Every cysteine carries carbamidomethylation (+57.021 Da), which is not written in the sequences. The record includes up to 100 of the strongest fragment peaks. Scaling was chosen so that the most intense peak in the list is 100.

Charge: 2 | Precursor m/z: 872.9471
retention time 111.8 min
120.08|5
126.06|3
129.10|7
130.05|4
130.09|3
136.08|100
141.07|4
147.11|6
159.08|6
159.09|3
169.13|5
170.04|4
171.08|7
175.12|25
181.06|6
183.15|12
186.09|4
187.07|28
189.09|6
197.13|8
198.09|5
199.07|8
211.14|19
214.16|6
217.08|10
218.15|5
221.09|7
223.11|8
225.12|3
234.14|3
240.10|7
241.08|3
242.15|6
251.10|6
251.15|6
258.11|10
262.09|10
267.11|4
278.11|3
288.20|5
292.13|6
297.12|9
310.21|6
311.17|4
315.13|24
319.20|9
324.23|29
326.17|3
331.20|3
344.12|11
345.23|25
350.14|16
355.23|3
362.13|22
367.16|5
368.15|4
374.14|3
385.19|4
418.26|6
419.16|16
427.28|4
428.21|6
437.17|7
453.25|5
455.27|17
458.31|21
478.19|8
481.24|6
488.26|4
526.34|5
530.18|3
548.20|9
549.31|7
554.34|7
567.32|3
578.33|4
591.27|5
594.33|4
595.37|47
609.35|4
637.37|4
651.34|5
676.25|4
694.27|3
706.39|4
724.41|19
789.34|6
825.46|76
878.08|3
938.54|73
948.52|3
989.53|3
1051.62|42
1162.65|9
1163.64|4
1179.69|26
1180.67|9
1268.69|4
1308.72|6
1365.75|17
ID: ESYGEQLITEHLGLR
ID confidence: very strong
Mods: none
Theoretical neutral mass: 1743.8792 Da
Matched intensity: 69%
Bonds covered: 13 of 14
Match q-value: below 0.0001
Protein match: Transcription accessory protein (tex, B4EZJ1)
Position in protein: 250-264
Taxon: Proteus mirabilis
Neutral mass: 1743.880 Da
Peak labels: 136.08 (imm. Y), 159.08 (GE-CO internal), 175.12 (y1), 187.07 (GE internal), 189.09 (a2), 199.07 (b2-H2O), 214.16 (QL-CO internal), 217.08 (b2), 221.09 (YG internal), 223.11 (SY-CO internal), 240.10 (EQ-H2O internal), 242.15 (QL internal), 251.10 (SY internal), 251.15 (HL internal), 258.11 (EQ internal), 267.11 (EH internal), 288.20 (y2), 297.12 (GEQ-H2O internal), 315.13 (GEQ internal), 345.23 (y3), 350.14 (YGE internal), 355.23 (QLI internal), 362.13 (b3-H2O), 368.15 (TEH internal), 419.16 (b4-H2O), 428.21 (GEQL internal), 437.17 (b4), 458.31 (y4), 478.19 (YGEQ internal), 481.24 (ITEH internal), 548.20 (b5-H2O), 595.37 (y5), 676.25 (b6-H2O), 694.27 (b6), 706.39 (y6-H2O), 724.41 (y6), 789.34 (b7-H2O), 825.46 (y7), 938.54 (y8), 1051.62 (y9), 1162.65 (y10-NH3), 1179.69 (y10), 1308.72 (y11), 1365.75 (y12)

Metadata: Species in the dataset: Candida albicans and Proteus mirabilis HI4320. Sample conditions: strain: HI4320; medium: KBM cell culture medium; treatment: none (unconditioned medium); time: 5 h. The sample was digested using trypsin. Run on Q Exactive HF.